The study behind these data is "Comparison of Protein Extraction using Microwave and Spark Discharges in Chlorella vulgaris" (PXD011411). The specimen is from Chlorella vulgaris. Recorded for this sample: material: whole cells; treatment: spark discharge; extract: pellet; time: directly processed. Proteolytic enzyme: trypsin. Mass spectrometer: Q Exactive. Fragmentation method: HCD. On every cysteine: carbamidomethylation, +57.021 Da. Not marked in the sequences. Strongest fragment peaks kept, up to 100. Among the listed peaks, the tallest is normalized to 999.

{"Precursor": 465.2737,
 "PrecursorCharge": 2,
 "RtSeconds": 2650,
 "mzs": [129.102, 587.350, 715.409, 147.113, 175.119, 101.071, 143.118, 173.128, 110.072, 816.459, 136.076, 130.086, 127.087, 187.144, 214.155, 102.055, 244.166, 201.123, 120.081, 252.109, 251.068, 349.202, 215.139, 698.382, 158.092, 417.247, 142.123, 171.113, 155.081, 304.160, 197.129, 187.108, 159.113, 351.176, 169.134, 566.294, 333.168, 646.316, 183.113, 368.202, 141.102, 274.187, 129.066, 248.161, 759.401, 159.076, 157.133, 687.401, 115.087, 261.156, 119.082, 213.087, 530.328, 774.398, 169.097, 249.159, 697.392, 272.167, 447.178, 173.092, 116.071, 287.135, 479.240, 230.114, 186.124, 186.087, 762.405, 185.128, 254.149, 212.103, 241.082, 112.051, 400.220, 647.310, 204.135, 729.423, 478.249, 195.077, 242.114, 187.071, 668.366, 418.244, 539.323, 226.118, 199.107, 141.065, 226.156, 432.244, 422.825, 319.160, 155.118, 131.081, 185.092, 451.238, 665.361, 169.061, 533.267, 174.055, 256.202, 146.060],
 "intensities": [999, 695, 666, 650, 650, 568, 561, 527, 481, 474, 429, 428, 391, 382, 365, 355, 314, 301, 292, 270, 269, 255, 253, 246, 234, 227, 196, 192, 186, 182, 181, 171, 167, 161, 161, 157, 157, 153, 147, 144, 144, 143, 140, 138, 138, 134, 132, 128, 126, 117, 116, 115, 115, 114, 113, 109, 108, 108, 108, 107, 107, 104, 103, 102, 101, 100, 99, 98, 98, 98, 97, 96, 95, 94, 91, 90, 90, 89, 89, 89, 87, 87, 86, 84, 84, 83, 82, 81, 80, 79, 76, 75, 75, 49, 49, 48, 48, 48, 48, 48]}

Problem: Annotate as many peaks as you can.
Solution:
101.071 → immonium Q
102.055 → immonium E
158.092 → y1-NH3
175.119 → y1
187.144 → a2
197.129 → b2-H2O
215.139 → b2
287.135 → y2-NH3
304.160 → y2
349.202 → y6-H2O^2+
400.220 → b4
417.247 → y3
530.328 → y4
587.350 → y5
697.392 → y6-H2O
698.382 → y6-NH3
715.409 → y6
816.459 → y7

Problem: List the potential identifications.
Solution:
1) ITQGLLER 99%

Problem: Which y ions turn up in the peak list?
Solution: y1, y2, y3, y4, y5, y6 and y7.

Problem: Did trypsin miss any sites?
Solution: Missed cleavages: none.

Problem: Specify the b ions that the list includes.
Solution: b2 and b4.

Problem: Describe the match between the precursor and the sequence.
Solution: By calculation the m/z is 465.2744, which means an error of -1.4 ppm.